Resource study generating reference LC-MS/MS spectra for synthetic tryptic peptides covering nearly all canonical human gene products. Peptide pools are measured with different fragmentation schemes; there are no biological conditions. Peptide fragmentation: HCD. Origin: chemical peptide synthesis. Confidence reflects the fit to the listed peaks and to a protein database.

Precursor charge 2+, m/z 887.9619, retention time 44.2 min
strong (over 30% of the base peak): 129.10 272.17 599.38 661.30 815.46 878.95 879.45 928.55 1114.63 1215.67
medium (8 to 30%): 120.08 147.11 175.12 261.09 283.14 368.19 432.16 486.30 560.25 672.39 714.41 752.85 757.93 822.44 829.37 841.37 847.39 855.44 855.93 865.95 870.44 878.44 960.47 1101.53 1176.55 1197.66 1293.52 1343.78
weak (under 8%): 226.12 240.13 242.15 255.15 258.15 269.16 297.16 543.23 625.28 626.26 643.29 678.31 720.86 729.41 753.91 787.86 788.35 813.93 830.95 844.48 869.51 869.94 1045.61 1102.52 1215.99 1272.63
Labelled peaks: {"y1": 175.12, "y2": 272.17, "y4": 486.30, "y5": 599.38, "y6": 714.41, "y7": 815.46, "y8": 928.55, "y9": 1114.63, "y10": 1215.67, "y11": 1343.78, "y11 2+": 672.39, "y12 2+": 729.41, "y13 2+": 757.93, "y14 2+": 822.44, "b2": 261.09, "b4": 432.16, "b5": 560.25, "b6": 661.30, "b8": 960.47, "b10": 1176.55, "y2-NH3": 255.15, "y10-H2O": 1197.66, "y14-NH3 2+": 813.93, "b5-NH3": 543.23, "b6-H2O": 643.29, "b7-H2O": 829.37, "parent-H2O 2+": 878.95, "parent-NH3 2+": 879.45}
Assignment: MEGNKTWITDITLPR
Assignment confidence: confident
Competing matches: none in contention
Mods: none
Calculated mass: 1773.9084 Da
Mass error: +0.5 ppm
Matched intensity: 66%
Neutral mass: 1773.909 Da
Stretches of unproven order: T12-L13